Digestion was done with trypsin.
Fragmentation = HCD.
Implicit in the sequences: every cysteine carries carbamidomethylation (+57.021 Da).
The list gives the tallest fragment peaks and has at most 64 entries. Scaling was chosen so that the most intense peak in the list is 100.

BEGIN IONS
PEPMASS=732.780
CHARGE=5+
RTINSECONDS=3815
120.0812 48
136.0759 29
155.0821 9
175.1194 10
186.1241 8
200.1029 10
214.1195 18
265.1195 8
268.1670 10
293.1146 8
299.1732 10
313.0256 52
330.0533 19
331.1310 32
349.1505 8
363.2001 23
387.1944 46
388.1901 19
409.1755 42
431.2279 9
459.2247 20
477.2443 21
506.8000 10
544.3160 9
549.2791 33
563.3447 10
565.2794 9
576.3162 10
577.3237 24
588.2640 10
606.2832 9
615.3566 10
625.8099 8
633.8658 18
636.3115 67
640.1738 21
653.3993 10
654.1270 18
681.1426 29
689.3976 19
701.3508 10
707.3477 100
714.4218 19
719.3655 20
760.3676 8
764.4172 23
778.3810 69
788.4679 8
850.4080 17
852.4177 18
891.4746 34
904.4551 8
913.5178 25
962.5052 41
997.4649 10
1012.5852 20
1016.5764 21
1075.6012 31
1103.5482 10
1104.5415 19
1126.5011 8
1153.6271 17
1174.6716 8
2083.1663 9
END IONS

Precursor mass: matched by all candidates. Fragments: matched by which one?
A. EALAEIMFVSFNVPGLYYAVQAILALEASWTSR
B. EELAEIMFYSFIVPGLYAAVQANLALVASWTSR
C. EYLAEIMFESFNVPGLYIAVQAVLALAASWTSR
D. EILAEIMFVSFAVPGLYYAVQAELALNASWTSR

Answer: C, EYLAEIMFESFNVPGLYIAVQAVLALAASWTSR. Count the b and y ions that match: 5 for A, 6 for B, 16 for C and 5 for D.

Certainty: fairly high
Annotated peaks: 707.3477 -> y6+; 778.3810 -> y7+; 636.3115 -> y5+; 120.0812 -> imm F; 962.5052 -> y9+; 891.4746 -> y8+; 549.2791 -> y4+; 1075.6012 -> y10+; 136.0759 -> imm Y; 363.2001 -> y3+; 459.2247 -> b4-H2O+; 719.3655 -> b6+; 388.1901 -> b3-H2O+; 214.1195 -> int. NV; 850.4080 -> b7+; 299.1732 -> int. AVQ; 268.1670 -> int. PGL; 200.1029 -> int. QA; 997.4649 -> b8+; 701.3508 -> b6-H2O+; 615.3566 -> int. PGLYIA; 588.2640 -> b5-H2O+; 175.1194 -> y1+; 155.0821 -> int. PG; 606.2832 -> b5+; 431.2279 -> int. PGLY; 544.3160 -> int. PGLYI; 186.1241 -> int. NV-CO; 293.1146 -> b2+; 760.3676 -> y7-H2O+; 349.1505 -> int. SFN; 265.1195 -> a2+; 1174.6716 -> y11+; 1126.5011 -> b9+